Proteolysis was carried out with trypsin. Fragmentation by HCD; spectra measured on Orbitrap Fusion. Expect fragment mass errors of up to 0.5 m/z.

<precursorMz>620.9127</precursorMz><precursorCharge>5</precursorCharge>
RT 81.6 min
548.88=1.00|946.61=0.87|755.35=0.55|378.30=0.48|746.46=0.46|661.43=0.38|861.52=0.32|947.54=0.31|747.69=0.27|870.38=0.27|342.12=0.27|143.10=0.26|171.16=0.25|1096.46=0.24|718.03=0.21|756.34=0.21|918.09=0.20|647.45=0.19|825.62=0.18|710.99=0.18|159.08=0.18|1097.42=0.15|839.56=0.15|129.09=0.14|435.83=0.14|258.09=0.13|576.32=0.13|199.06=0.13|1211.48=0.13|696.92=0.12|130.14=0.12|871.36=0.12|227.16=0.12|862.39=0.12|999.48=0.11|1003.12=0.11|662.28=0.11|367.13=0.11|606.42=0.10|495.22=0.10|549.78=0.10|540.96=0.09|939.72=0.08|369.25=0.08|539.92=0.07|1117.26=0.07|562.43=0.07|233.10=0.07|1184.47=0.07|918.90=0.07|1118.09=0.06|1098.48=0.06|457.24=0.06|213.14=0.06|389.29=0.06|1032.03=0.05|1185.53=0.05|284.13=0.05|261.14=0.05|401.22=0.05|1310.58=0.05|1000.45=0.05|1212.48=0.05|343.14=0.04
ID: IGLAEEIRHMFHVAWVDPEDPYKGYK [fairly high, 90%]
Chemical formula: C144H210N36O39S
Intensity explained: 45%
Source protein: Acetyl-CoA carboxylase 1 (Acaca, Q5SWU9)
Stretches of unproven order: I1-G2, A4-H12, V13-W15, P21-Y22, G24-K26
Ions assigned:
| m/z | ion |
|---|---|
| 129.09 | y_1-H2O |
| 143.10 | a_2 |
| 159.08 | imm. W |
| 171.16 | b_2 |
| 284.13 | b_3 |
| 367.13 | y_3 |
| 378.30 | y_6 2+ |
| 435.83 | y_7 2+ |
| 495.22 | y_4 |
| 548.88 | y_9 2+ |
| 606.42 | y_10 2+ |
| 718.03 | b_12 2+ |
| 755.35 | y_6 |
| 756.34 | y_6 isotope |
| 870.38 | y_7 |
| 871.36 | y_7 isotope |
| 999.48 | y_8 |
| 1000.45 | y_8 isotope |
| 1003.12 | b_17 2+ |
| 1096.46 | y_9 |
| 1097.42 | y_9 isotope |
| 1211.48 | y_10 |
| 1212.48 | y_10 isotope |
| 1310.58 | y_11 |